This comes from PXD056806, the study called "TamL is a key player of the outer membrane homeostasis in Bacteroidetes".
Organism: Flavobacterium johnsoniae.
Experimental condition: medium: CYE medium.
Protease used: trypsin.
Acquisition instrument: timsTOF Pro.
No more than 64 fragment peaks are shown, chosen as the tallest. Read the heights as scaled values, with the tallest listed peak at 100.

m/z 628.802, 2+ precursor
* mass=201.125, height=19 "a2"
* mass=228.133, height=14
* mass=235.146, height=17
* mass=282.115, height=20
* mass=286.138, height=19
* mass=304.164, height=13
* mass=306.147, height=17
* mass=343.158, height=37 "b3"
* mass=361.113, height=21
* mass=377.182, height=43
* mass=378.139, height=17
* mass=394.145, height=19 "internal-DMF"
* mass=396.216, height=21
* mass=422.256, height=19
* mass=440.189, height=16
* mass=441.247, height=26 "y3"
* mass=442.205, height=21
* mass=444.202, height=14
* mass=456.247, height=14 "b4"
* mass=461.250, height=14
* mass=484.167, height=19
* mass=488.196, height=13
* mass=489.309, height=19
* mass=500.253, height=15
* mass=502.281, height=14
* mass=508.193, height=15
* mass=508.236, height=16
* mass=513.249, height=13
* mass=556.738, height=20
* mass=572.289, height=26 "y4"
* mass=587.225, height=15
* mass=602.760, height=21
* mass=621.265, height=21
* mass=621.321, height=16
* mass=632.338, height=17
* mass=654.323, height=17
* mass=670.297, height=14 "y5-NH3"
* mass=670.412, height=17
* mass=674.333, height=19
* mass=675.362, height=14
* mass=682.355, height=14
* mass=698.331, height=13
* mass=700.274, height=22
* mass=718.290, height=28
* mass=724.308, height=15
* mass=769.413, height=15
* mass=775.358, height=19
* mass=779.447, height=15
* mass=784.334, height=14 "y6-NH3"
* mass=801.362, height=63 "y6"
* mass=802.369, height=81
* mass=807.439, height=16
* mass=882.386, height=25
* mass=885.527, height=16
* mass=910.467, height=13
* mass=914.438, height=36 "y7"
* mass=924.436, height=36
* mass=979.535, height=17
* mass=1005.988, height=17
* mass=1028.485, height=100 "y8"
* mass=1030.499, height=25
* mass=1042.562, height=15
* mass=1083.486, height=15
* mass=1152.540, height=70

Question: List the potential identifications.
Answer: DLNLNDMFFK
Estimated confidence: secure
Other candidates: none

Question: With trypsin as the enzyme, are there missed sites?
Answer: No missed sites.